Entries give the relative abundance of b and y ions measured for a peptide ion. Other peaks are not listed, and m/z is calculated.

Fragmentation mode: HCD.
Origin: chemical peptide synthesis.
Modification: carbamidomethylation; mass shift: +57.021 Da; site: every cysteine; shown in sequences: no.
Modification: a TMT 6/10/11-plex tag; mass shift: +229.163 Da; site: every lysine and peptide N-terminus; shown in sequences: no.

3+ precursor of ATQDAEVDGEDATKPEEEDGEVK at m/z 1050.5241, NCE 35
1059.516 <100> b8
1046.028 <96> y15++
1260.616 <95> y9
645.341 <93> b4
661.408 <89> y4
895.483 <88> y12++
845.420 <72> b6
945.478 <62> b14++
376.276 <53> y1
944.489 <51> b7
1245.580 <39> b10
1103.542 <36> y16++
1360.607 <35> b11
301.207 <32> b1
475.344 <25> y2
402.255 <23> b2
1245.082 <23> b19++
809.440 <19> y10++
716.378 <18> b5
530.314 <16> b3
1253.116 <16> y19++
776.435 <15> y5
952.996 <15> y13++
1034.520 <15> y7
1058.526 <14> b16++
905.478 <13> y6
1153.076 <11> y17++
859.964 <10> y11++
1163.563 <8> y8
1338.114 <8> b21++
1431.644 <8> b12
1123.047 <7> b17++
1217.597 <6> y18++
1532.691 <5> b13

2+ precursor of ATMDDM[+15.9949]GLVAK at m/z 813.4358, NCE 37
763.349 <100> b5
447.313 <93> y2
376.276 <77> y1
648.322 <76> b4
301.207 <67> b1
402.255 <43> b2
546.381 <43> y3
716.487 <39> y5
533.295 <23> b3
659.465 <12> y4
1080.490 <9> b8
967.406 <7> b7
863.522 <5> y6
1179.559 <5> b9
910.385 <3> b6
978.549 <3> y7
1250.596 <3> b10
1093.576 <2> y8

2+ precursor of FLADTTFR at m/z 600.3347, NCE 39
524.283 <100> y4
676.387 <86> b4
175.119 <63> y1
377.239 <39> b1
490.323 <31> b2
823.431 <28> y7
777.434 <24> b5
878.482 <22> b6
561.360 <19> b3
710.347 <14> y6
322.187 <9> y2
639.310 <7> y5
423.235 <5> y3

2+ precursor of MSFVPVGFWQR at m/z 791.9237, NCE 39
792.415 <100> y6
694.380 <68> b4
595.311 <58> b3
889.468 <45> y7
448.243 <34> b2
175.119 <32> y1
361.211 <32> b1
791.432 <28> b5
1222.637 <15> y10
947.522 <12> b7
693.347 <9> y5
988.536 <9> y8
1094.591 <7> b8
303.178 <6> y2
489.257 <6> y3
1135.605 <6> y9
636.325 <3> y4
1408.729 <3> b10
445.238 <1> y7++

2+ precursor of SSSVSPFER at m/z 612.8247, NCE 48
175.119 <100> y1
491.266 <56> b3
590.335 <28> b4
677.367 <25> b5
317.202 <18> b1
404.234 <17> b2
548.283 <13> y4
304.162 <9> y2
635.315 <5> y5
451.230 <2> y3
734.383 <2> y6
821.415 <2> y7
908.447 <2> y8
1050.531 <2> b8

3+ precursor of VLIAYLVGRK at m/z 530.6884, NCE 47
626.444 <100> b4
442.323 <86> b2
329.239 <75> b1
555.407 <73> b3
376.276 <53> y1
789.507 <32> b5
1035.651 <19> y7
631.413 <14> y9++
964.614 <10> y6
518.329 <9> y7++
1148.735 <8> y8
574.871 <7> y8++
589.398 <7> y3
1261.819 <7> y9
688.467 <6> y4
801.551 <6> y5
902.591 <6> b6
295.203 <4> y3++
344.737 <4> y4++
401.279 <4> y5++
482.811 <4> y6++
266.692 <1> y2++
607.895 <1> b9++
1058.681 <1> b8

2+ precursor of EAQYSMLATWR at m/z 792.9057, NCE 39
359.213 <100> b1
175.119 <99> y1
939.444 <81> b6
558.308 <75> b3
808.404 <73> b5
430.250 <56> b2
1226.599 <51> y10
1052.528 <40> b7
721.372 <37> b4
1027.503 <30> y8
361.198 <29> y2
1123.566 <28> b8
864.440 <26> y7
1155.562 <21> y9
533.283 <18> y4
646.367 <15> y5
462.246 <13> y3
777.408 <12> y6
1224.613 <9> b9

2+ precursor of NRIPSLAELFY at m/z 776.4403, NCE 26
685.903 <100> b10++
612.369 <88> b9++
555.827 <40> b8++
1223.731 <21> b9
1110.647 <16> b8
329.150 <15> y2
613.398 <5> b3
939.482 <5> y8
981.604 <5> b7
491.306 <4> b7++
500.314 <3> b2
910.567 <3> b6
182.081 <2> y1
1370.799 <2> b10
442.234 <1> y3
455.787 <1> b6++
797.483 <1> b5

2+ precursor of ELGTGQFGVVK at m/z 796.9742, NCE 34
376.276 <100> y1
359.213 <92> b1
475.344 <57> y2
631.434 <44> y4
472.297 <43> b2
815.446 <43> b6
778.502 <38> y5
1121.652 <33> y9
1118.604 <32> b9
963.582 <27> y7
1217.673 <27> b10
529.318 <26> b3
1234.736 <24> y10
1019.536 <23> b8
630.366 <22> b4
962.514 <19> b7
687.387 <17> b5
574.413 <12> y3
1064.630 <11> y8
906.561 <7> y6
617.871 <4> y10++